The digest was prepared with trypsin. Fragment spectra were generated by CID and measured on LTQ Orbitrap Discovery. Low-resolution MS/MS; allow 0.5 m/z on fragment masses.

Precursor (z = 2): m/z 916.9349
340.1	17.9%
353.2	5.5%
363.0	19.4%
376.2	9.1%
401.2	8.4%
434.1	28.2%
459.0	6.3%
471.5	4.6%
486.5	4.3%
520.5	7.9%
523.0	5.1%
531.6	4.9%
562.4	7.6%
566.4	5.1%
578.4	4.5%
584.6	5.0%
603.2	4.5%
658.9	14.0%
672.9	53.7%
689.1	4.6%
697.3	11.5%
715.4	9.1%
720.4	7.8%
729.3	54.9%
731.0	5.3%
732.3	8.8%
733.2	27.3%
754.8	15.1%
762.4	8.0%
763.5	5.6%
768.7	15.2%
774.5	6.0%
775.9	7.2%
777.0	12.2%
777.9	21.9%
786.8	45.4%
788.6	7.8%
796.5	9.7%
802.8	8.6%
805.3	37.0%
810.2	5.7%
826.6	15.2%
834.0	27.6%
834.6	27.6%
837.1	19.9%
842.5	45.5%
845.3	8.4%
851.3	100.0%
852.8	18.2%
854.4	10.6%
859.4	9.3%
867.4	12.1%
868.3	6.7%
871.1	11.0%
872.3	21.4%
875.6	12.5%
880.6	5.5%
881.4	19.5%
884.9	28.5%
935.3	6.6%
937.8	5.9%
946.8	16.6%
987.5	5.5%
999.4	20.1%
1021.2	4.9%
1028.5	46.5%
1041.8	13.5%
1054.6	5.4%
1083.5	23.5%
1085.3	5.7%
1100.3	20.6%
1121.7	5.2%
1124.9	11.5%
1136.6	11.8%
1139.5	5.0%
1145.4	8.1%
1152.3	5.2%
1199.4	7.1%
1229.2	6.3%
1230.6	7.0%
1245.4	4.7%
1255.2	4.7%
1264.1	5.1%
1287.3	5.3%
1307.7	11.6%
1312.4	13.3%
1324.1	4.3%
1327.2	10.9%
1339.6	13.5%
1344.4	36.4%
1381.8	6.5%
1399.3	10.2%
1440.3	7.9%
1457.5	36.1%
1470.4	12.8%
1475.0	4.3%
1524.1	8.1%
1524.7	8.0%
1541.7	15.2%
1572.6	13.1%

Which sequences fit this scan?
[Carbamidomethyl]-SM[Oxidation]AASGNLGHTPFLDEL (high, 85%); else none of these (very low, 15%)

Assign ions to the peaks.
376.2 y3 +DEL, 733.2 y6 +PFL, 1028.5 y9 +GHT, 1312.4 y12 +GNL, 1399.3 y13 +S, 1470.4 y14 +A, 1541.7 y15 +A, 363.0 b3 +[Carbamidomethyl]-SM[Oxidation]A, 434.1 b4 +A, 805.3 b8, 999.4 b10 +GH, 1100.3 b11 +T, 1344.4 b13 +PF, 672.9 b13(2+), 1457.5 b14 +L, 729.3 b14(2+), 1572.6 b15 +D, 786.8 b15(2+), 851.3 b16(2+) +E, 845.3 b9-NH3 or y16(2+)

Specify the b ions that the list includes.
b3, b4, b8, b10, b11, b13, b14, b15 and b16.

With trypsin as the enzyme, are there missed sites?
Zero.